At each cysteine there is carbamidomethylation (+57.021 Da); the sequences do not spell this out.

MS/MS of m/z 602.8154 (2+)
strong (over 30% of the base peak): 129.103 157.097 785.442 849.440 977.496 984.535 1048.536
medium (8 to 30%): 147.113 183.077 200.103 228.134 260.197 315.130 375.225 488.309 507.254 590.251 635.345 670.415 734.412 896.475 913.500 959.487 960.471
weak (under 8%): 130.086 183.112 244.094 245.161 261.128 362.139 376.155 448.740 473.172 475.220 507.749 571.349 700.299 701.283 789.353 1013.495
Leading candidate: GVAQDVM(+15.99)LDIK
Estimated probability: 99%
Modified residues: oxidation on M7; Molecular formula: C51H89N13O18S; Mass error: -0.6 ppm; Matched intensity: 88%; Backbone bonds with an ion: 9 of 10; Protein match: Transmembrane emp24 domain-containing protein bai isoform X1 (LOC113492483, A0A7E5VBT6); Position in protein: 103-113; Taxon: Trichoplusia ni; Observed mass: 1203.616 Da
Marked peaks:
129.103,a2
130.086,y1-NH3
147.113,y1
157.097,b2
200.103,int(AQ)
228.134,b3
244.094,int(QD)
260.197,y2
261.128,int(M(+15.99)L)
315.130,int(AQD)
362.139,int(DVM(+15.99))
375.225,y3
376.155,int(M(+15.99)LD)
475.220,int(DVM(+15.99)L)
488.309,y4
571.349,y5-CH4SO
635.345,y5
670.415,y6-CH4SO
700.299,b7-NH3
734.412,y6
785.442,y7-CH4SO
849.440,y7
913.500,y8-CH4SO
959.487,y8-H2O
960.471,y8-NH3
977.496,y8
984.535,y9-CH4SO
1048.536,y9

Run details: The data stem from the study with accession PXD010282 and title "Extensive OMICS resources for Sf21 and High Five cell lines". Organisms in this study: Spodoptera frugiperda and Trichoplusia ni. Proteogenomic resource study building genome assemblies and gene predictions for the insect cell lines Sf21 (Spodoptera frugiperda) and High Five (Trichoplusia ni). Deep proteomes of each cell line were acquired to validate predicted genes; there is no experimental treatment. Sample details: strain: High Five; material: cells; extract: tryptic peptides, high pH reversed-phase prefractionated; method: MaxQuant Andromeda peak list, HCD FTMS. Protein cleavage by trypsin. Fragment m/z values are singly charged equivalents where a charge could be assigned, and as recorded otherwise.